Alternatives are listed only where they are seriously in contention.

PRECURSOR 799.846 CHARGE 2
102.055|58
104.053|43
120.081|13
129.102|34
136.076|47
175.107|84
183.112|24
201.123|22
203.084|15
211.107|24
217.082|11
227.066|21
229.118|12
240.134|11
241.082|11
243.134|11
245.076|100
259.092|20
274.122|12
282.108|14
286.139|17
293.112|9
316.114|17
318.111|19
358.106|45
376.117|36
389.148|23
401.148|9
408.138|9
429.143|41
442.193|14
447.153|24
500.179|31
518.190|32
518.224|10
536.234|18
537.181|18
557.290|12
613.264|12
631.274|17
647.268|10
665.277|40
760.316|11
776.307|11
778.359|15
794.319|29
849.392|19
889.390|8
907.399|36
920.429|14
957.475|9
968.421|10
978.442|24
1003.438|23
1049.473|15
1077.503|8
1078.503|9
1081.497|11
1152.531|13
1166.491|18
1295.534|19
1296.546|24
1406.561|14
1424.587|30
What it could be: {"EDMAALEKDYEEVG": 0.99}
Calculated monoisotopic mass: 1597.6818 Da; Explained intensity: 71%; Bonds covered: 10 of 13; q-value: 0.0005; Neutral mass: 1597.677 Da; Order taken from the database: E1-D2, K8-D9, V13-G14
Assignments: 102.055 a1, 104.053 M immonium, 136.076 Y immonium, 175.107 y2, 201.123 int. EV-CO, 203.084 int. MA, 211.107 int. EV-H2O, 217.082 a2, 227.066 b2-H2O, 229.118 int. EV, 241.082 int. EE-H2O, 243.134 int. LE, 245.076 b2, 259.092 int. EE, 274.122 int. MAA, 286.139 y3-H2O, 293.112 int. YE, 318.111 int. DMA, 358.106 b3-H2O, 376.117 b3, 389.148 int. DMAA, 408.138 int. DYE, 429.143 b4-H2O, 447.153 b4, 500.179 b5-H2O, 518.190 b5, 536.234 int. EKDY, 537.181 int. DYEE, 613.264 b6-H2O, 631.274 b6, 760.316 b7, 968.421 y8, 1003.438 b9, 1081.497 y9, 1152.531 y10, 1166.491 b10, 1295.534 b11, 1296.546 b11+i, 1406.561 b12-H2O, 1424.587 b12

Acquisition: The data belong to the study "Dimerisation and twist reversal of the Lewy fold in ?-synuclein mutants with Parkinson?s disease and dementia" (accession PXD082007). Taxonomy: Homo sapiens. Conditions of this sample: material: brain; extract: sarkosyl-insoluble fraction; clinical group: Parkinson's disease; method: label-free LC-MS/MS, Q Exactive Plus. The protein sample was treated with trypsin for digestion. Fragmentation used: HCD.